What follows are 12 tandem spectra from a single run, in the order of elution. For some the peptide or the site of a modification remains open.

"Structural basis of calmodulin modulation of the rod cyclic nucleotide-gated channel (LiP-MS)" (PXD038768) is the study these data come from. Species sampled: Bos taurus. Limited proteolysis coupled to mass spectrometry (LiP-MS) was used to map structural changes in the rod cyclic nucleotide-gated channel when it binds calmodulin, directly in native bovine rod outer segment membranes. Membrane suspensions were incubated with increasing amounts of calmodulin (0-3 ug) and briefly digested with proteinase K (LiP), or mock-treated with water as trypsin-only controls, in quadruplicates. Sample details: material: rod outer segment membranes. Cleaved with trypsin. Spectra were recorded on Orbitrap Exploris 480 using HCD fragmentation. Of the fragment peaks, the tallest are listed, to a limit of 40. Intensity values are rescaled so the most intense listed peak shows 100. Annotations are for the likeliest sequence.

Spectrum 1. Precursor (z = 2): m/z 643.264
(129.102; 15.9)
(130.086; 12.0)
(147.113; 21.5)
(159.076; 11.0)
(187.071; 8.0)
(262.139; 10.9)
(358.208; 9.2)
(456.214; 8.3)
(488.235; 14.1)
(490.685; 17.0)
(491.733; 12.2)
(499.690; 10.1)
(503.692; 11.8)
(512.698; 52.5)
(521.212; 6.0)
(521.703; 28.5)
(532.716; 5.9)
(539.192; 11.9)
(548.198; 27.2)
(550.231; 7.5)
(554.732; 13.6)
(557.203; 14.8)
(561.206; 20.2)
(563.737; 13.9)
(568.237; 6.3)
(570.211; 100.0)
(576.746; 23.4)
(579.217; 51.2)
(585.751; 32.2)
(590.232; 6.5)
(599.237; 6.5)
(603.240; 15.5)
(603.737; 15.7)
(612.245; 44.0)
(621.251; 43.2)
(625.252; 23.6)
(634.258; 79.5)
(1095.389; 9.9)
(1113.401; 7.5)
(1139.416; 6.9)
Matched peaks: 147.113 [y1 +K], 262.139 [y2 +D], 488.235 [y4 +PE], 550.231 [y9^2], 585.751 [y10^2 +A], 187.071 [b2 +DA], 512.698 [b9^2], 1139.416 [b10 +D], 570.211 [b10^2], 129.102 [y1-H2O], 130.086 [y1-NH3], 576.746 [y10-H2O^2], 503.692 [b9-H2O^2], 561.206 [b10-H2O^2], 159.076 [a2], 634.258 [prec-H2O^2]
Assignment: DAQDTTKPEDK with a calcium ion in place of two protons (+37.947 Da) (unlocalised)
Confidence: strong

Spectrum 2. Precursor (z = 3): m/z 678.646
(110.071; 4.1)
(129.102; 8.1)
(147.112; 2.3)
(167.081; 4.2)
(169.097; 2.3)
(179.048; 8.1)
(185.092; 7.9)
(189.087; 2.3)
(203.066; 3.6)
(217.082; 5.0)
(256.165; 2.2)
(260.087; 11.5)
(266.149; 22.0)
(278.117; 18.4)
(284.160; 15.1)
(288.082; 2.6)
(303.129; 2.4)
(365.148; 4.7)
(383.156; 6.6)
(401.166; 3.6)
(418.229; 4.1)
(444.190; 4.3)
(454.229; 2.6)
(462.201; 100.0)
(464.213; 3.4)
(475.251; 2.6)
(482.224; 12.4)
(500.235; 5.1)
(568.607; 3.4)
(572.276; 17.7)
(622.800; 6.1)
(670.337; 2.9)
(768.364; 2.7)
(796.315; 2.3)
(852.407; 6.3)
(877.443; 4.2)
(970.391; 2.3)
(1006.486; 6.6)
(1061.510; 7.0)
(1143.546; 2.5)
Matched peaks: 147.112 [y1 +K], 418.229 [y4 +PSS], 1061.510 [y11], 768.364 [y15^2], 852.407 [y17^2 +PA], 203.066 [b2 +SD], 260.087 [b3 +G], 129.102 [y1-H2O]
Assignment: SDGAPASDSK[+57.0215]PSSTEAAPSSK
Confidence: very weak
Also possible: SDGAPASD[+57.0215]SKPSSTEAAPSSK, very weak

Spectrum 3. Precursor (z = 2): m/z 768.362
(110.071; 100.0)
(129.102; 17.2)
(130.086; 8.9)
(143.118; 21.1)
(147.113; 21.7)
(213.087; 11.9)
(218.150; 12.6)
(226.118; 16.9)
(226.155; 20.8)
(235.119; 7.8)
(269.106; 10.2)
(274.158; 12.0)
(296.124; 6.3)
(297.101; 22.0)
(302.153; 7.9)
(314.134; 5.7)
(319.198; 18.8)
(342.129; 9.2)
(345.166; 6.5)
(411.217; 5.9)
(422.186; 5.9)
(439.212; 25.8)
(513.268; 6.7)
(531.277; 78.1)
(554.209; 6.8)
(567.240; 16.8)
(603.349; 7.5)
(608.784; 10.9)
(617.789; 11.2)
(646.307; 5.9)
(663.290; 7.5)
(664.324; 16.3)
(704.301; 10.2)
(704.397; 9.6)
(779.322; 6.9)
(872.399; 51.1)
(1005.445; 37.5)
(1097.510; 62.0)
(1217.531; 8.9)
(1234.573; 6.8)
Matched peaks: 147.113 [y1 +K], 218.150 [y2 +A], 319.198 [y3 +T], 531.277 [y5 +PD], 646.307 [y6 +D], 872.399 [y8 +PE], 1097.510 [y10 +PQ], 1234.573 [y11 +H], 617.789 [y11^2], 302.153 [b2 +[+57.0215]-LM], 439.212 [b3 +H], 664.324 [b5 +PQ], 1005.445 [b8 +PED], 1217.531 [b10 +PD], 129.102 [y1-H2O], 130.086 [y1-NH3], 513.268 [y5-H2O], 608.784 [y11-H2O^2], 143.118 [a1], 274.158 [a2], 411.217 [a3], 213.087 [int(DP)], 226.118 [int(PQ)], 235.119 [int(HP)], 269.106 [int(MH)], 296.124 [int(PDT-H2O)], 314.134 [int(PDT)], 342.129 [int(PED)], 554.209 [int(PEDPD)], 567.240 [int(PQPED)], 110.071 [imm H]
Assignment: [+57.0215]-LMHPQPEDPDTAK
Confidence: weak
Also possible: LM[+57.0215]HPQPEDPDTAK, very weak

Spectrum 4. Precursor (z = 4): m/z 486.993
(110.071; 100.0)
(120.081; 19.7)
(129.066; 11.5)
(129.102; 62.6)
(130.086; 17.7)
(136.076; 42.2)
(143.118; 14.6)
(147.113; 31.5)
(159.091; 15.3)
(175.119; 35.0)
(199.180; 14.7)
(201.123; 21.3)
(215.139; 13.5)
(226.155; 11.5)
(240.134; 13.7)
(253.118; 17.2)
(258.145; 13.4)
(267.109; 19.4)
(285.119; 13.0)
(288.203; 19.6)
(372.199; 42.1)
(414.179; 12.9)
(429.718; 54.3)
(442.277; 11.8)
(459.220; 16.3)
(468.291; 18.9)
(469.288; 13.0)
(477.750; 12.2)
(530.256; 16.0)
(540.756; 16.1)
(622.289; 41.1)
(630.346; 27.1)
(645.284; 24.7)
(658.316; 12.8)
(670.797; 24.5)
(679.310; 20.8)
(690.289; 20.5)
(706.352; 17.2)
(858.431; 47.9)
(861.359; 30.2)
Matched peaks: 147.113 [y1 +K], 630.346 [y5], 858.431 [y8 +GGN], 429.718 [y8^2], 459.220 [b5], 530.256 [b6 +A], 645.284 [b7 +N[+0.9840]], 861.359 [b9 +TD], 129.102 [y1-H2O], 130.086 [y1-NH3], 258.145 [y2-H2O], 477.750 [y9-NH3^2], 240.134 [b3-NH3], 120.081 [b3-H2O^2]
Assignment: KGASDAN[+0.9840]TDLIGGNPKEEK
Confidence: strong
Stretches of unproven order: K1-D5, T8-D9, G12-N14, P15-E18

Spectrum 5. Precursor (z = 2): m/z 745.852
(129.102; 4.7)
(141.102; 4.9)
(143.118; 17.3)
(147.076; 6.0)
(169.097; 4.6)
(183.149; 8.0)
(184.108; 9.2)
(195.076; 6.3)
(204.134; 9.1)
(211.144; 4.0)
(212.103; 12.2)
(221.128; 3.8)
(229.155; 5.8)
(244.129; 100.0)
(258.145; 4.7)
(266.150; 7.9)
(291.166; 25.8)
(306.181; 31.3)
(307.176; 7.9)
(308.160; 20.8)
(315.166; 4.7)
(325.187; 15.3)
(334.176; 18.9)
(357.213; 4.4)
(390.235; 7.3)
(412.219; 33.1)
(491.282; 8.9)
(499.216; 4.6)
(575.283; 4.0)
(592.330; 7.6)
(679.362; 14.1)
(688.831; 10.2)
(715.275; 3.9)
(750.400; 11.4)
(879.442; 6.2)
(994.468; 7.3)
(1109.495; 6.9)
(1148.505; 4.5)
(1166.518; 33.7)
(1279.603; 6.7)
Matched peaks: none made
Assignment: no confident match

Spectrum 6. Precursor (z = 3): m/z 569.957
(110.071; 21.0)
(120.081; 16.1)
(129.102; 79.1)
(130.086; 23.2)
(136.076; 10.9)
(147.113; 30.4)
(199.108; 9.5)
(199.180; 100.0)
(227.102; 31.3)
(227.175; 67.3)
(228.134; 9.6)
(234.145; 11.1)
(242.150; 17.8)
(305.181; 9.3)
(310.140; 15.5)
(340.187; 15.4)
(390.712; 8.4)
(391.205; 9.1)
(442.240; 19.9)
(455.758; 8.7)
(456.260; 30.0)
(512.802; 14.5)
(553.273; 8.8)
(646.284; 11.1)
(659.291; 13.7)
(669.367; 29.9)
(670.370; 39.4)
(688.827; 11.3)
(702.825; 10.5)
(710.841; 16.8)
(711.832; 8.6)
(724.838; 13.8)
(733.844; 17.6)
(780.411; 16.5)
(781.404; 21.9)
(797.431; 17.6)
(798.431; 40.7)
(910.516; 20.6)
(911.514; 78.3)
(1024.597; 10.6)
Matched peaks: 147.113 [y1 +K], 733.844 [y13^2], 724.838 [b13^2], 129.102 [y1-H2O], 130.086 [y1-NH3], 659.291 [b12-H2O^2], 110.071 [imm H]
Assignment: IKHEDTNLASSTIIK and a calcium ion in place of two protons (+37.947 Da), position not fixed by the fragments
Confidence: weak

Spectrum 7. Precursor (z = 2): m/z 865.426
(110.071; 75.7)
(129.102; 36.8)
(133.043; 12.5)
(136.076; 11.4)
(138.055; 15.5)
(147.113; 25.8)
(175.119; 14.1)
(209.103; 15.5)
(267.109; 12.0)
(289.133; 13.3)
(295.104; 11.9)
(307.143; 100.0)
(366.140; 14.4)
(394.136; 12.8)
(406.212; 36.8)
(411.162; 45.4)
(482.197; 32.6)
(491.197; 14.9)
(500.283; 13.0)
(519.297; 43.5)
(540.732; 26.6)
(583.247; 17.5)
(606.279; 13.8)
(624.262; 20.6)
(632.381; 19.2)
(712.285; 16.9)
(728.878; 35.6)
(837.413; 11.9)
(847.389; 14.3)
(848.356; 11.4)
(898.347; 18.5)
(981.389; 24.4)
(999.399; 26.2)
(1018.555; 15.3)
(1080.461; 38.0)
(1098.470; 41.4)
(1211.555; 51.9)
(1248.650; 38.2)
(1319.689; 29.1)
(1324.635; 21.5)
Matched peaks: 147.113 [y1 +K], 307.143 [y2 +C[+57.0215]], 406.212 [y3 +V], 519.297 [y4 +L], 632.381 [y5 +I], 1018.555 [y9], 1248.650 [y11 +TE], 1319.689 [y12 +A], 728.878 [y13^2 +H], 411.162 [b3 +[+57.0215]-SEH], 482.197 [b4 +A], 583.247 [b5 +T], 712.285 [b6 +E], 898.347 [b8 +GE], 999.399 [b9 +T], 1098.470 [b10 +V], 1211.555 [b11 +I], 606.279 [b11^2], 1324.635 [b12 +L], 129.102 [y1-H2O], 289.133 [y2-H2O], 981.389 [b9-H2O], 491.197 [b9-H2O^2], 1080.461 [b10-H2O], 540.732 [b10-H2O^2], 209.103 [int(HA)], 267.109 [int(EH)], 110.071 [imm H], 133.043 [imm C(cam)]
Assignment: [+57.0215]-SEHATEGETVILVC[+57.0215]K
Confidence: very weak
Also possible: SE[+57.0215]HATEGETVILVC[+57.0215]K, very weak; SEH[+57.0215]ATEGETVILVC[+57.0215]K, very weak

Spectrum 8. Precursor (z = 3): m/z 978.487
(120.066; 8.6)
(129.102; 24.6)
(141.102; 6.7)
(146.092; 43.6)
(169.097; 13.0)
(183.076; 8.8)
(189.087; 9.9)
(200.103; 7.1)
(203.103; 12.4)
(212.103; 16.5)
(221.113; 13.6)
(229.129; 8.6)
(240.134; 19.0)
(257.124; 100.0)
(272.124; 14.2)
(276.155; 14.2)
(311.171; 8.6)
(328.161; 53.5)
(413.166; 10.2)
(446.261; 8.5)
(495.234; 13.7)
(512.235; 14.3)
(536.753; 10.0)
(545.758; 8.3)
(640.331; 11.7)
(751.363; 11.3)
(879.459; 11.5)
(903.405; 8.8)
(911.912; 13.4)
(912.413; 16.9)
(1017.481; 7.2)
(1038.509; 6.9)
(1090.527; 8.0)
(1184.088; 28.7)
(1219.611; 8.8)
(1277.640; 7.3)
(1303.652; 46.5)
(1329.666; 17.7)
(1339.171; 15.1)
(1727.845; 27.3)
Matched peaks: 276.155 [y2 +KE], 446.261 [y4 +AV], 1329.666 [y13], 1727.845 [y17], 1184.088 [y23^2], 1219.611 [y24^2 +A], 1339.171 [y27^2 +APA], 257.124 [b2 +[+57.0215]-AQ], 328.161 [b3 +A], 229.129 [a2], 141.102 [int(AP-CO)], 169.097 [int(AP)], 200.103 [int(QA)], 240.134 [int(APA)], 311.171 [int(APAA)], 413.166 [int(PADE)], 512.235 [int(PADEV)], 640.331 [int(PADEVK)]
Assignment: [+57.0215]-AQAPAAPADEVKPAETPAANSDQTVAVKE
Confidence: very weak

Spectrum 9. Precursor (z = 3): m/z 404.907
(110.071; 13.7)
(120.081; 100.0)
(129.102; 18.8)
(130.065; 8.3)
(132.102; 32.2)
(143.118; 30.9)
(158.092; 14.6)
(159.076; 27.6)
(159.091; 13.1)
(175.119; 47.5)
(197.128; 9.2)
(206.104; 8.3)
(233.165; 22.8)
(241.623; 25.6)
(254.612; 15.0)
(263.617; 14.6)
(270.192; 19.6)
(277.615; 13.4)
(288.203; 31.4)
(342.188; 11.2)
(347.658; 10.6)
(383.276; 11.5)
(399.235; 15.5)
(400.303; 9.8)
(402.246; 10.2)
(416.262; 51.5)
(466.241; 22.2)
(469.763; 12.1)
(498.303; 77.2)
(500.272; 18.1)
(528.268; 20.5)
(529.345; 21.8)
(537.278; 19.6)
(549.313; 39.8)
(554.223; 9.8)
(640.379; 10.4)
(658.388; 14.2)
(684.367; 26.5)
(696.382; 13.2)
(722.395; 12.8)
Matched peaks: 175.119 [y1 +R], 288.203 [y2 +L], 416.262 [y3 +Q], 529.345 [y4 +L], 270.192 [b2 +RL], 383.276 [b3 +L], 498.303 [b4 +D], 684.367 [b5 +E[+57.0215]], 158.092 [y1-NH3], 528.268 [int(LLDE[+57.0215])]
Assignment: RLLDE[+57.0215]LQLR
Confidence: very weak
Also possible: RLLD[+57.0215]ELQLR, very weak

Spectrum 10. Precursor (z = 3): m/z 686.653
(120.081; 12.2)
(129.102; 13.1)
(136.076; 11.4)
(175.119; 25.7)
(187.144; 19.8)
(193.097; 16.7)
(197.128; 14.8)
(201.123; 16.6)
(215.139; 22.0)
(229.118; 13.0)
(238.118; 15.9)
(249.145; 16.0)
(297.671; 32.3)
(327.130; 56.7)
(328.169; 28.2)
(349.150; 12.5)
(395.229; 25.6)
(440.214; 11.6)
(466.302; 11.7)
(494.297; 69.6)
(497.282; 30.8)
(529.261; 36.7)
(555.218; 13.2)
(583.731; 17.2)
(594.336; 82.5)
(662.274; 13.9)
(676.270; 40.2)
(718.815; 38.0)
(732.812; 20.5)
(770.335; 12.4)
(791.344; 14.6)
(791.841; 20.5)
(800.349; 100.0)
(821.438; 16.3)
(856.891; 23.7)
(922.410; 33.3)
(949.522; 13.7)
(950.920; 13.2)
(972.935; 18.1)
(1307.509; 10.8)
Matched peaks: 175.119 [y1 +R], 497.282 [y4 +PPQ], 249.145 [y4^2], 594.336 [y5 +P], 297.671 [y5^2], 949.522 [y10], 800.349 [y15^2], 856.891 [y16^2 +L], 922.410 [y17^2 +M], 972.935 [y18^2 +T], 215.139 [b2 +LT], 791.344 [y15-H2O^2], 791.841 [y15-NH3^2], 197.128 [b2-H2O], 328.169 [b3-H2O], 187.144 [a2]
Assignment: LTMLPEC[+57.0215]PEGAGGLPPPQR plus a calcium ion in place of two protons (+37.947 Da), site not determined
Confidence: weak

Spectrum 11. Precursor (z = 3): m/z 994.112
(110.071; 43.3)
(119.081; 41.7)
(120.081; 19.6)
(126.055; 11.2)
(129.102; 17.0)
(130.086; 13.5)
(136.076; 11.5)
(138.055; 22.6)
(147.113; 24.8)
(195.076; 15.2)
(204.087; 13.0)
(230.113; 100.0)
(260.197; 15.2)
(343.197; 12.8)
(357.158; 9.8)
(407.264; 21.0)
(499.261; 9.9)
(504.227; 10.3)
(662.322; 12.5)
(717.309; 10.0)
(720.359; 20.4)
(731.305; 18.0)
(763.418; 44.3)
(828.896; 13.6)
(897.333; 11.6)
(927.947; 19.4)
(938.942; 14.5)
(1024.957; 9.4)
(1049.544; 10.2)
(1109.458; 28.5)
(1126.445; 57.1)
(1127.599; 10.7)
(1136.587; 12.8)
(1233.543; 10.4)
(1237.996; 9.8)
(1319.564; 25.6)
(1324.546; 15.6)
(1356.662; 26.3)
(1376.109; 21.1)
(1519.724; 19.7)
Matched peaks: 147.113 [y1 +K], 260.197 [y2 +I], 407.264 [y3 +F], 763.418 [y6 +PC[+57.0215]V], 1049.544 [y9 +TGQ], 1136.587 [y10 +S], 1356.662 [y12 +GY], 1519.724 [y13 +Y], 828.896 [y14^2 +H], 927.947 [y16^2 +PT], 1024.957 [y18^2 +GD[+21.9819]], 1233.543 [y22^2], 1319.564 [y24^2 +GD], 1376.109 [y25^2 +L], 230.113 [b2 +TQ], 343.197 [b3 +L], 1126.445 [b11], 1324.546 [b13 +PT], 731.305 [b14^2 +H], 1109.458 [b21^2], 1237.996 [b23^2 +PC[+57.0215]], 129.102 [y1-H2O], 130.086 [y1-NH3], 357.158 [int(PC[+57.0215]V)], 504.227 [int(PC[+57.0215]VF)], 110.071 [imm H], 120.081 [imm F], 136.076 [imm Y]
Assignment: TQLGDC[+57.0215]SGIGDPTHYGYSTGQPC[+57.0215]VFIK with a sodium ion in place of a proton (+21.982 Da) (unlocalised)
Confidence: strong

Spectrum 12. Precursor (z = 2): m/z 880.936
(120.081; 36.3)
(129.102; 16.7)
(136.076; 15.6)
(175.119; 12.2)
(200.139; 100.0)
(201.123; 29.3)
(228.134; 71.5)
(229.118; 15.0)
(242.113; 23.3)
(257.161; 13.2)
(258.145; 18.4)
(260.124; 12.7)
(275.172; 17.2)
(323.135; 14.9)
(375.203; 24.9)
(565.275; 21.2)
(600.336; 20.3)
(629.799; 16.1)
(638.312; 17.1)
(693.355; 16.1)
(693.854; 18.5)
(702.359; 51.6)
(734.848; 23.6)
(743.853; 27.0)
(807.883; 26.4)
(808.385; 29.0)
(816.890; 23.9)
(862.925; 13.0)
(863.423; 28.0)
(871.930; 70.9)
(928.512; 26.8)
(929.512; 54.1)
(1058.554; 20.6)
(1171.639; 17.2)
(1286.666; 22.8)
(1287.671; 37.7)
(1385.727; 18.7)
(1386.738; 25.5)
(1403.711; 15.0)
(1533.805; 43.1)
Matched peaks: 275.172 [y2 +QK], 600.336 [y5 +PID], 1403.711 [y12], 702.359 [y12^2], 229.118 [b2 +EV], 129.102 [y1-H2O], 257.161 [y2-H2O], 258.145 [y2-NH3], 693.355 [y12-H2O^2], 201.123 [a2], 871.930 [prec-H2O^2], 693.854 [y12-H2O^2 iso1]
Assignment: EVEPALELLEPIDQK with a calcium ion in place of two protons (+37.947 Da) (unlocalised)
Confidence: weak